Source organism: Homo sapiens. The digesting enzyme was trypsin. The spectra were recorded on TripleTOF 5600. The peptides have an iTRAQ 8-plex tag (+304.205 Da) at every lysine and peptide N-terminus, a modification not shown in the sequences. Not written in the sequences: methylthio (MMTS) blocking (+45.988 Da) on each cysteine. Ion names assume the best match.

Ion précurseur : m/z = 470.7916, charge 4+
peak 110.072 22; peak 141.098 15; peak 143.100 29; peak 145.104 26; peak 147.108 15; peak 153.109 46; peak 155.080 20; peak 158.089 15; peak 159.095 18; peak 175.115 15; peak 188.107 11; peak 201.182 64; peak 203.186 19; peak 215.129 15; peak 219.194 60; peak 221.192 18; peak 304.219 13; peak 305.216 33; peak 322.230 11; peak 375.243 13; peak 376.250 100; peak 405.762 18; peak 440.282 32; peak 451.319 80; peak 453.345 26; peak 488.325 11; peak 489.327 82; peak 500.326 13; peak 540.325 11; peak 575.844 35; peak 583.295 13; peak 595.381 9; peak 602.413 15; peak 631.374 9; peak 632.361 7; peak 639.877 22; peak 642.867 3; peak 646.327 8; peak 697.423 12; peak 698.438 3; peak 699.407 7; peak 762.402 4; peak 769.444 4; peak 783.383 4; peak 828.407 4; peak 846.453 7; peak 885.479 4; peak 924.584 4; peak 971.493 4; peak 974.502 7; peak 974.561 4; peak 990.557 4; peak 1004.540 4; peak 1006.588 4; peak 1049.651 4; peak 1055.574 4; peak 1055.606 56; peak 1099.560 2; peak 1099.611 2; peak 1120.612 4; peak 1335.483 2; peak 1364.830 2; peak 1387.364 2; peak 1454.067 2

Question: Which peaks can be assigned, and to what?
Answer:
  376.250 b1
  489.327 b2
  451.319 y1
  575.844 y7++
  639.877 y8++
  602.413 b3
  540.325 y6++

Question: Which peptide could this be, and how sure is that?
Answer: AILQATLREEK
Confidence: 99%
Alternatives: none in contention